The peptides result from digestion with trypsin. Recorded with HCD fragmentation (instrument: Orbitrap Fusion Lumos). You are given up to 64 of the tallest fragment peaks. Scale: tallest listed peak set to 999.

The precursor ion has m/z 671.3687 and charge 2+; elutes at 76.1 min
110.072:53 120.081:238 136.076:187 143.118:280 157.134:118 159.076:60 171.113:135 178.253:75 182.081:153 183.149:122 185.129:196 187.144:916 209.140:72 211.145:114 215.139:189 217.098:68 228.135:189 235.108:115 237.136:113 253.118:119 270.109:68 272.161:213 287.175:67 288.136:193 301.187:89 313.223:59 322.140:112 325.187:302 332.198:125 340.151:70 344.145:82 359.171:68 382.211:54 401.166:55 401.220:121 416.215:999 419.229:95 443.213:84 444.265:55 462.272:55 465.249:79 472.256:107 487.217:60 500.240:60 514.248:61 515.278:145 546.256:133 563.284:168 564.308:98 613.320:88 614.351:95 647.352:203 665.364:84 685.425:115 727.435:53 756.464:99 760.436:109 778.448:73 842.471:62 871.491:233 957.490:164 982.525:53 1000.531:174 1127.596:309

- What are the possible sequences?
  #1 TIGIDDIVVPGDK [confident]

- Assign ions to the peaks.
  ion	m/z
a2	187.144
b2	215.139
int. PGD	270.109
b3	272.161
int. IDD	344.145
int. GIDD	401.166
y4	416.215
int. DDIV	443.213
y5	515.278
y6	614.351
y7	727.435
y8	842.471
y9	957.490
y11	1127.596